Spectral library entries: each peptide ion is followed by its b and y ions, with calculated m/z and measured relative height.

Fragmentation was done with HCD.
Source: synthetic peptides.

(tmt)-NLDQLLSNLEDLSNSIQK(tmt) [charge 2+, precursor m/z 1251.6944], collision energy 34
344.21/350 (b1)
376.28/519 (y1)
457.30/190 (b2)
504.33/539 (y2)
572.32/999 (b3)
617.42/150 (y3)
700.38/470 (b4)
704.45/170 (y4)
813.47/599 (b5)
818.49/160 (y5)
905.53/300 (y6)
926.55/639 (b6)
1013.58/180 (b7)
1018.61/729 (y7)
1133.64/150 (y8)
1240.71/200 (b9)
1484.78/280 (b11)
1576.84/380 (y12)

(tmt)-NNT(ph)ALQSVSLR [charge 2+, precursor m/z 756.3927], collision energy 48
175.12/999 (y1)
288.20/140 (y2)
344.21/480 (b1)
345.20/60 (y6^2+)
375.24/110 (y3)
458.26/310 (b2)
474.30/80 (y4)
561.34/110 (y5)
689.39/70 (y6)
802.48/60 (y7)
823.39/40 (b5)
873.52/90 (y8)

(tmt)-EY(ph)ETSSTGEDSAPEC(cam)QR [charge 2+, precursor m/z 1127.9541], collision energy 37
175.12/260 (y1)
303.18/90 (y2)
359.21/370 (b1)
463.21/330 (y3)
602.24/190 (b2)
689.30/639 (y5)
731.29/250 (b3)
760.34/170 (y6)
832.33/130 (b4)
847.37/999 (y7)
919.36/60 (b5)
962.40/160 (y8)
1091.44/40 (y9)
1148.46/140 (y10)
1249.51/90 (y11)
1293.51/100 (b9)
1336.54/90 (y12)
1408.54/180 (b10)
1423.58/120 (y13)
1495.57/50 (b11)
1524.62/120 (y14)

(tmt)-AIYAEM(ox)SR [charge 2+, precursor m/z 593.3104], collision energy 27
175.12/589 (y1)
262.15/100 (y2)
301.21/999 (b1)
409.19/659 (y3)
414.29/769 (b2)
577.35/480 (b3)
609.27/260 (y5)
648.39/430 (b4)
772.33/500 (y6)
777.43/889 (b5)
885.41/360 (y7)
924.47/300 (b6)
1011.50/130 (b7)

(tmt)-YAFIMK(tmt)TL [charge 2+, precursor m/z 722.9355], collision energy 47
393.23/809 (b1)
464.27/999 (b2)
590.41/130 (y3)
611.34/859 (b3)
721.45/130 (y4)
724.42/250 (b4)
834.53/40 (y5)
855.46/70 (b5)
981.60/20 (y6)
1052.64/20 (y7)

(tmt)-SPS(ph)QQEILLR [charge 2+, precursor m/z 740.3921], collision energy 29
175.12/539 (y1)
288.20/100 (y2)
317.20/999 (b1)
401.29/130 (y3)
414.26/40 (b2)
514.37/250 (y4)
643.41/110 (y5)
771.47/50 (y6)
899.53/170 (y7)
966.41/80 (b6)
1079.50/60 (b7)
1163.58/60 (y9)
1305.67/40 (b9)

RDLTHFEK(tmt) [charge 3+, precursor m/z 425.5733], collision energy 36
272.14/270 (b2)
312.17/240 (b5^2+)
376.28/889 (y1)
385.22/170 (b3)
385.70/20 (b6^2+)
395.23/100 (y4^2+)
445.75/10 (y5^2+)
450.22/30 (b7^2+)
486.27/899 (b4)
505.32/999 (y2)
623.33/360 (b5)
652.39/799 (y3)
770.39/20 (b6)
789.45/30 (y4)
899.44/20 (b7)

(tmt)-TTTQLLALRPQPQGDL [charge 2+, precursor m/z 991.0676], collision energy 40
132.10/40 (y1)
247.13/30 (y2)
331.22/729 (b1)
432.21/90 (y4)
432.27/440 (b2)
529.26/999 (y5)
533.31/370 (b3)
614.38/80 (b9^2+)
661.37/949 (b4)
726.94/40 (b11^2+)
754.37/150 (y7)
774.46/799 (b5)
775.47/180 (b12^2+)
839.50/20 (b13^2+)
868.01/20 (b14^2+)
887.54/470 (b6)
910.47/100 (y8)
925.52/80 (b15^2+)
958.58/380 (b7)
1023.56/70 (y9)
1071.66/120 (b8)
1094.60/240 (y10)
1207.68/210 (y11)
1227.76/20 (b9)
1320.76/130 (y12)
1448.82/70 (y13)
1549.87/90 (y14)
1650.92/80 (y15)